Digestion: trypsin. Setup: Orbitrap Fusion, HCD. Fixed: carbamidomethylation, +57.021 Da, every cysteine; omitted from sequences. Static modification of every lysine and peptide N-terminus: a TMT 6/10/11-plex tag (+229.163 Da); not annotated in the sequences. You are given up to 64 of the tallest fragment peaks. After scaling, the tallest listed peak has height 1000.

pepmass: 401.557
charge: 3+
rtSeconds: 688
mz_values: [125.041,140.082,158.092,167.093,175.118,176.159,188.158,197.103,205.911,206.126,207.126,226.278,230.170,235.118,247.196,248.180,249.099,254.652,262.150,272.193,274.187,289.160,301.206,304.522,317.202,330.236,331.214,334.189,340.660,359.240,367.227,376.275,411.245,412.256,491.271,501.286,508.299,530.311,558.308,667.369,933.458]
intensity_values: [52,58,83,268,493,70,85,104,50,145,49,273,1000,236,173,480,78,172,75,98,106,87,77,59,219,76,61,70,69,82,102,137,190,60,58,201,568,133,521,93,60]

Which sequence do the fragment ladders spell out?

Precursor (3+) at m/z 401.557: neutral mass 1201.649 Da.

In the y series, reading runs from the C-terminus and begins at water plus a proton (19.018):
y1 175.118: +156.100 = R
y2 274.187: +99.069 = V
y3 411.245: +137.058 = H
y4 508.299: +97.054 = P
Delta (MH+ - last y): 694.36 = an unassigned stretch

Starting from a proton (1.007), the b series reads from the N-terminus:
b1 317.202: +316.195 = S with the terminal +229.16
b3 501.286: +184.084 = a gap (could be P + S, in either order)
b4 558.308: +57.022 = G

Between the cleavages of b 558.308 and y 508.299, by the precursor mass: 137.06 = H

What the steps support is S[184.084]GHPHVR; they leave the rest open.

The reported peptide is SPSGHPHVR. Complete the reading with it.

184.084 = PS (calculated 184.085)
Peptide mass: 1201.652 Da (calculated).

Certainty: 0.99
Identified fragments:
158.09: y1-NH3
175.12: y1
206.13: y3(2+)
230.17: intact tag
254.65: y4(2+)
274.19: y2
317.20: b1
334.19: PHV internal
411.25: y3
491.27: y4-NH3
501.29: b3
508.30: y4
530.31: a4
558.31: b4